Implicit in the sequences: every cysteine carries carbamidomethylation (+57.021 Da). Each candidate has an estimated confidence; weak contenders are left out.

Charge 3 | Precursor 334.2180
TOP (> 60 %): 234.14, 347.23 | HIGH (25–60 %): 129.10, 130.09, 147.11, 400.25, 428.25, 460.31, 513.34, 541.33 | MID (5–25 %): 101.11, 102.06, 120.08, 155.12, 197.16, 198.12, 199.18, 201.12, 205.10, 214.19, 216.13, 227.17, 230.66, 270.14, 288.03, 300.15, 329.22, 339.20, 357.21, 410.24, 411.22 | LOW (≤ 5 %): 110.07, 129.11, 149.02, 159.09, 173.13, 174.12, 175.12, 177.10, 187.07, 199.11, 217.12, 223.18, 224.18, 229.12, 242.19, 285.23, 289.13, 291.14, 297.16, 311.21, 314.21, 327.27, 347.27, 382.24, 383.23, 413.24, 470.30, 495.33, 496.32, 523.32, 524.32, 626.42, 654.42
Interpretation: KIDALLLSK
Chance of being right: 99%
Molecular formula: C46H85N11O13; Monoisotopic mass: 999.6328 Da; Precursor error: -0.7 ppm; Share of listed intensity explained: 81%; Backbone bonds with an ion: 7 of 8; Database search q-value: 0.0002; Protein match: Reticulon-like protein (Mp_6g03260, A0AAF6BN29); Residues: 223-231; Taxon: Marchantia polymorpha
Fragment annotation: a1 101.11 | y1-18 129.10 | y1-17 130.09 | y1 147.11 | int. LS-28 173.13 | y3^2+ 174.12 | int. DA 187.07 | int. LL-28 199.18 | int. LS 201.12 | a2 214.19 | y2-18 216.13 | y2-17 217.12 | b2-18 224.18 | int. LL 227.17 | int. ID 229.12 | y4^2+ 230.66 | y2 234.14 | b2 242.19 | int. IDA 300.15 | y6-17^2+ 314.21 | a3 329.22 | b3-18 339.20 | y3 347.23 | b3 357.21 | a4 400.25 | b4-18 410.24 | b4-17 411.22 | int. IDAL 413.24 | b4 428.25 | y4 460.31 | a5 513.34 | b5-18 523.32 | b5 541.33 | y6-18 626.42 | b6 654.42

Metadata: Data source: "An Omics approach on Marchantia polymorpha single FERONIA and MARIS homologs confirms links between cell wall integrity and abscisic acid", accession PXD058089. Sample: Marchantia polymorpha. Proteolysis: trypsin. Acquisition: HCD on Q Exactive Plus.